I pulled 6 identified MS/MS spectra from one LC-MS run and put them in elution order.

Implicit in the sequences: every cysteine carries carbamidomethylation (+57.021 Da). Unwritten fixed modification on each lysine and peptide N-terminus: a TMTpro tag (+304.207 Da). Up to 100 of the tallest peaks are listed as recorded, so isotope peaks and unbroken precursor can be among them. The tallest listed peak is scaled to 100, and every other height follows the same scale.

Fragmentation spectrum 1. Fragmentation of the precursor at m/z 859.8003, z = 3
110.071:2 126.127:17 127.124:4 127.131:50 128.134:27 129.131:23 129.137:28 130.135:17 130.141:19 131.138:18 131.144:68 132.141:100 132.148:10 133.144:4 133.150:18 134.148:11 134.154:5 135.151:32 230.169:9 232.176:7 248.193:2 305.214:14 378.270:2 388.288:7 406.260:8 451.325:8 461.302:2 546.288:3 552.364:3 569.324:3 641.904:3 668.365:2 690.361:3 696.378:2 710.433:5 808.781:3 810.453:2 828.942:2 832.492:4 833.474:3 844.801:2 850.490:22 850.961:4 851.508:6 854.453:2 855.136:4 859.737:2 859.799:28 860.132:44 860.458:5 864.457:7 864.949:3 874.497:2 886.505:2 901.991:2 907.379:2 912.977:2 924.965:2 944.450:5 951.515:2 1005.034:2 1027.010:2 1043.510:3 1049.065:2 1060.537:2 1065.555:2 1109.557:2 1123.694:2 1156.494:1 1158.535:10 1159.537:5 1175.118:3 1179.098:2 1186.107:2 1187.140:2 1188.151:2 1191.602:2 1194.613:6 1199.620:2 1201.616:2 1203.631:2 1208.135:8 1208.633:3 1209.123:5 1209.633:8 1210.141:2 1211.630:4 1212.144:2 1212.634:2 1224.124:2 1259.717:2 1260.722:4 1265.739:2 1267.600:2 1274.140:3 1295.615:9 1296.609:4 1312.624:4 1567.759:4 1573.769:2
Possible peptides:
1. TYTCNVDHKPSNTK - near certain, 99%
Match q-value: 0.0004; Neutral mass: 2576.379 Da
Annotated peaks: 110.071 is imm. H | 126.127 is reporter ion | 127.124 is reporter ion | 127.131 is reporter ion | 128.134 is reporter ion | 129.131 is reporter ion | 129.137 is reporter ion | 130.135 is reporter ion | 130.141 is reporter ion | 131.138 is reporter ion | 131.144 is reporter ion | 132.141 is reporter ion | 132.148 is reporter ion | 133.144 is reporter ion | 133.150 is reporter ion | 134.148 is reporter ion | 134.154 is reporter ion | 135.151 is reporter ion | 305.214 is tag ion | 378.270 is a1 | 406.260 is b1 | 451.325 is y1 | 552.364 is y2 | 569.324 is b2 | 641.904 is y6++ | 710.433 is y7++ | 832.492 is y5-H2O | 833.474 is y5-NH3 | 850.490 is y5 | 859.799 is p+++ | 860.132 is p+++ M+1 | 864.457 is b9++ | 874.497 is y10++ | 912.977 is b10++ | 944.450 is b5 | 1005.034 is y12++ | 1043.510 is b6 | 1158.535 is b7 | 1159.537 is b7 M+1 | 1267.600 is a8 | 1295.615 is b8 | 1296.609 is b8 M+1

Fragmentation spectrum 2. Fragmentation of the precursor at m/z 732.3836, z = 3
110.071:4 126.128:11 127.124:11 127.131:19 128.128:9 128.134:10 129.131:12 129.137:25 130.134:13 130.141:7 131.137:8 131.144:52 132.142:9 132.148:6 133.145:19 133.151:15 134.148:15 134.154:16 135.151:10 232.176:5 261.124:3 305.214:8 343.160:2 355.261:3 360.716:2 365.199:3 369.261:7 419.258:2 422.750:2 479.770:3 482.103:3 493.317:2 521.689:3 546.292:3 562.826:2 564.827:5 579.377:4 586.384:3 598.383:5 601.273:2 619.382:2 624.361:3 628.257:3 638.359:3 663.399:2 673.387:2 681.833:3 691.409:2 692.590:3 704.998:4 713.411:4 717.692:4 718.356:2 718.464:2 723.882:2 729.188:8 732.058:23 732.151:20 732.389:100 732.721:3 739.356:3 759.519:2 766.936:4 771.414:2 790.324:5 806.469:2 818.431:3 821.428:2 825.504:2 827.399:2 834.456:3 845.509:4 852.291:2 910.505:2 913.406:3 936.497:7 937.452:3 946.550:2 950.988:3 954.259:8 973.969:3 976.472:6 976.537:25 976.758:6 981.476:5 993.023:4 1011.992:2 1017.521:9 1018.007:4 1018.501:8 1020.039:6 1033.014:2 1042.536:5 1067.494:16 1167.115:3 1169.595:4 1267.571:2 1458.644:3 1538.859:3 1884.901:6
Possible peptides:
1. KFEDFLGSMENNR - very likely, 90%
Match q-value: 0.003; Neutral mass: 2194.129 Da
Annotated peaks: 126.128 is reporter ion | 127.124 is reporter ion | 127.131 is reporter ion | 128.128 is reporter ion | 128.134 is reporter ion | 129.131 is reporter ion | 129.137 is reporter ion | 130.134 is reporter ion | 130.141 is reporter ion | 131.137 is reporter ion | 131.144 is reporter ion | 132.142 is reporter ion | 132.148 is reporter ion | 133.145 is reporter ion | 133.151 is reporter ion | 134.148 is reporter ion | 134.154 is reporter ion | 135.151 is reporter ion | 305.214 is tag ion | 369.261 is b1++ | 564.827 is b4++ | 638.359 is b5++ | 732.389 is p+++ | 732.721 is p+++ M+1 | 766.936 is b8++ | 790.324 is y7-NH3 | 1067.494 is y9 | 1458.644 is y12

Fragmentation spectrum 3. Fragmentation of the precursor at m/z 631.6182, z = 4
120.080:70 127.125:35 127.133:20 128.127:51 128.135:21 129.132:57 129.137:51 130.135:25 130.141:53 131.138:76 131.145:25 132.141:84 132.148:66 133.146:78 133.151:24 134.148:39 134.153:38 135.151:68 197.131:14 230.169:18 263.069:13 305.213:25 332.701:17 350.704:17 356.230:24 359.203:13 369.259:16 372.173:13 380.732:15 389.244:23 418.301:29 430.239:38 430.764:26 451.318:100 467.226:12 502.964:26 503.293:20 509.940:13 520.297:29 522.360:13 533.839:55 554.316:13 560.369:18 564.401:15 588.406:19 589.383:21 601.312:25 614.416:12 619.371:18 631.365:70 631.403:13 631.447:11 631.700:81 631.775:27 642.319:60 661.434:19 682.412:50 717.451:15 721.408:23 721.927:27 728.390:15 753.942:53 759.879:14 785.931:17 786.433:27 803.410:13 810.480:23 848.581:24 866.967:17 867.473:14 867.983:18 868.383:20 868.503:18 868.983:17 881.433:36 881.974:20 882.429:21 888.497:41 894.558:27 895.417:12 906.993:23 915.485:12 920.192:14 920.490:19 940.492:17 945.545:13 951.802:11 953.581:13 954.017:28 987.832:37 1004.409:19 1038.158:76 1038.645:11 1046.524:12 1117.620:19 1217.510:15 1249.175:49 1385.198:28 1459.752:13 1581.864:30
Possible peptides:
1. KIESLM[Oxidation]DEIEFLK - near certain, 99%
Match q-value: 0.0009; Neutral mass: 2522.444 Da
Annotated peaks: 120.080 is imm. F | 127.125 is reporter ion | 127.133 is reporter ion | 128.127 is reporter ion | 128.135 is reporter ion | 129.132 is reporter ion | 129.137 is reporter ion | 130.135 is reporter ion | 130.141 is reporter ion | 131.138 is reporter ion | 131.145 is reporter ion | 132.141 is reporter ion | 132.148 is reporter ion | 133.146 is reporter ion | 133.151 is reporter ion | 134.148 is reporter ion | 134.153 is reporter ion | 135.151 is reporter ion | 305.213 is tag ion | 369.259 is b1++ | 451.318 is y1 | 533.839 is b4++ | 564.401 is y2 | 721.408 is b7++ | 785.931 is b8++ | 786.433 is b8++ M+1 | 906.993 is b10++

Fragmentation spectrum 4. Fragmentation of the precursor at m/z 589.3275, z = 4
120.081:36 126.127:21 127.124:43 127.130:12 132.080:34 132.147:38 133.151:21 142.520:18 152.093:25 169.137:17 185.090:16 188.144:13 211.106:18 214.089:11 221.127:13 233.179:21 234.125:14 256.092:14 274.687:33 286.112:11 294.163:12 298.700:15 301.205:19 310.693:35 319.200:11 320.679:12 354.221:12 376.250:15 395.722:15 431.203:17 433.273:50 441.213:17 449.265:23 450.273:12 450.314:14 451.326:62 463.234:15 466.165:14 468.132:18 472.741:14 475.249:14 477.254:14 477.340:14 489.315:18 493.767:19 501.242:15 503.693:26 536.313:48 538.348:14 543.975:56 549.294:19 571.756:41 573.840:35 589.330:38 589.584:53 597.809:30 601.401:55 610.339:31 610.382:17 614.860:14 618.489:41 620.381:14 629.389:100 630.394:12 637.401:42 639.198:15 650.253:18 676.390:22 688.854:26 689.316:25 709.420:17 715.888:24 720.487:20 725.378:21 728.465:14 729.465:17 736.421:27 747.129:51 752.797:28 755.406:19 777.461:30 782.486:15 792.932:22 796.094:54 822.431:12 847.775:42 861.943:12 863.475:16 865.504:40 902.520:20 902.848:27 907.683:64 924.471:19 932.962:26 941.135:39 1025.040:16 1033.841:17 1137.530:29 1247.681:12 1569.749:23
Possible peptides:
1. AGPVVTDNGNFILDWK - very likely, 90%
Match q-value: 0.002; Neutral mass: 2353.281 Da
Annotated peaks: 120.081 is imm. F | 126.127 is reporter ion | 127.124 is reporter ion | 127.130 is reporter ion | 132.147 is reporter ion | 133.151 is reporter ion | 310.693 is y2-NH3++ | 319.200 is y2++ | 376.250 is b1 | 433.273 is b2 | 451.326 is y1 | 589.330 is p++++ | 589.584 is p++++ M+1 | 601.401 is a4 | 620.381 is y2-NH3 | 629.389 is b4 | 630.394 is b4 M+1 | 637.401 is y2 | 728.465 is b5 | 863.475 is y12++ | 865.504 is y4

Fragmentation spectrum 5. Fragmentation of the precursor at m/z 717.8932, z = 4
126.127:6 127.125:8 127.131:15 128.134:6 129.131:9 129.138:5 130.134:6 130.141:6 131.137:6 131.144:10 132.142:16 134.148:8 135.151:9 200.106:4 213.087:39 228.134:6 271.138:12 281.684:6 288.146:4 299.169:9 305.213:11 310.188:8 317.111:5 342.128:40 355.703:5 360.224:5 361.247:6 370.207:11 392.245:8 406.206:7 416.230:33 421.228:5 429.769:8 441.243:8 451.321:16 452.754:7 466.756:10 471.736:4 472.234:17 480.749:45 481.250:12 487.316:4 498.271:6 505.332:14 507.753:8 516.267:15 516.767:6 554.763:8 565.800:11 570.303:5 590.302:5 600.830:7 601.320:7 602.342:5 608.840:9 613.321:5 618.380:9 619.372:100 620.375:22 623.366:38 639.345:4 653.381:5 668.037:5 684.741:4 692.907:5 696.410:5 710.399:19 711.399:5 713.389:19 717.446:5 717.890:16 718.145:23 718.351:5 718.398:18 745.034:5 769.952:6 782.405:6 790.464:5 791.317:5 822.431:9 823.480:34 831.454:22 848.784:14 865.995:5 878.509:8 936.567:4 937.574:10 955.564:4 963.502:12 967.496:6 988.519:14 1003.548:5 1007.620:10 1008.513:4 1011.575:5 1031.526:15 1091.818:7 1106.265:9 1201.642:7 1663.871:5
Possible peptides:
1. SINPDEAVAYGAAVQAAILSGDK - near certain, 99%
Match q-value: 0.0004; Neutral mass: 2867.544 Da
Annotated peaks: 126.127 is reporter ion | 127.125 is reporter ion | 127.131 is reporter ion | 128.134 is reporter ion | 129.131 is reporter ion | 129.138 is reporter ion | 130.134 is reporter ion | 130.141 is reporter ion | 131.137 is reporter ion | 131.144 is reporter ion | 132.142 is reporter ion | 134.148 is reporter ion | 135.151 is reporter ion | 271.138 is int(QAA) | 299.169 is int(AVQ) | 305.213 is tag ion | 342.128 is int(PDE) | 355.703 is y4++ | 370.207 is int(AAVQ) | 392.245 is b1 | 451.321 is y1 | 487.316 is b2-H2O | 505.332 is b2 | 602.342 is b3-NH3 | 619.372 is b3 | 620.375 is b3 M+1 | 623.366 is y3 | 653.381 is y10++ | 710.399 is y4 | 711.399 is y4 M+1 | 713.389 is p-H2O++++ | 717.890 is p++++ | 718.145 is p++++ M+1 | 718.398 is p++++ M+2 | 823.480 is y5 | 831.454 is b5 | 936.567 is y6 | 1007.620 is y7 | 1031.526 is b7 | 1201.642 is b9

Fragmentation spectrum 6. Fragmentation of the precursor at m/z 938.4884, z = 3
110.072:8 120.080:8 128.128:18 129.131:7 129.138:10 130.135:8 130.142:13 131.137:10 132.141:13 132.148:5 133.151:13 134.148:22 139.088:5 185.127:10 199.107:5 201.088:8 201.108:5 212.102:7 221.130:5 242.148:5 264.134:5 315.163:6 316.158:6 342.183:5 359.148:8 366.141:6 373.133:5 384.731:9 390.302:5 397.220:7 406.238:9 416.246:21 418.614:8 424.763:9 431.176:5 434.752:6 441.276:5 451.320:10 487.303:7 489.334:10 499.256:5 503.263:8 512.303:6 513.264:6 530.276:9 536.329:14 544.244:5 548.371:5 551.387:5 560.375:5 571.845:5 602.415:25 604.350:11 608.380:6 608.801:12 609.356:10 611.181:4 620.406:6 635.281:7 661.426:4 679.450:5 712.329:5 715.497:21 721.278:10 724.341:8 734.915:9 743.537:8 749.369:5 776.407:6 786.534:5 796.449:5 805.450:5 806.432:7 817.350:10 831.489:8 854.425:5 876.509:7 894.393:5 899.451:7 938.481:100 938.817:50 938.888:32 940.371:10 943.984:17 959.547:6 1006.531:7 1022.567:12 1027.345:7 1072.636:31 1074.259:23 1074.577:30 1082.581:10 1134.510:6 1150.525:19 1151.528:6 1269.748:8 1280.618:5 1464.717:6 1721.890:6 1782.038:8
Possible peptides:
1. LAILAEQYEQSINEMMASQALR - very likely, 90%
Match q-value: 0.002; Neutral mass: 2812.443 Da
Annotated peaks: 128.128 is reporter ion | 129.131 is reporter ion | 129.138 is reporter ion | 130.135 is reporter ion | 130.142 is reporter ion | 131.137 is reporter ion | 132.141 is reporter ion | 132.148 is reporter ion | 133.151 is reporter ion | 134.148 is reporter ion | 390.302 is a1 | 487.303 is y4 | 489.334 is b2 | 602.415 is b3 | 715.497 is b4 | 776.407 is y7 | 786.534 is b5 | 938.481 is p+++ | 938.817 is p+++ M+1 | 1150.525 is y10 | 1151.528 is y10 M+1

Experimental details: Origin (species): Homo sapiens. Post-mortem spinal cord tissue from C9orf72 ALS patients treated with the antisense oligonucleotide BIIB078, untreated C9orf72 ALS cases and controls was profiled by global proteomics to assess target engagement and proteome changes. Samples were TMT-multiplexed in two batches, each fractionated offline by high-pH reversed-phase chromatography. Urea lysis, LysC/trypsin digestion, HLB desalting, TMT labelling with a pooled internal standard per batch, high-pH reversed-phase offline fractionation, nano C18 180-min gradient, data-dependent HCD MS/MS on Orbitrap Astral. Conditions of this sample: run type: fraction series; material: spinal cord tissue; extract: high-pH reversed-phase peptide fraction; fraction: 05. enzyme=trypsin. Instrument used: Orbitrap Astral. Fragmentation used: HCD.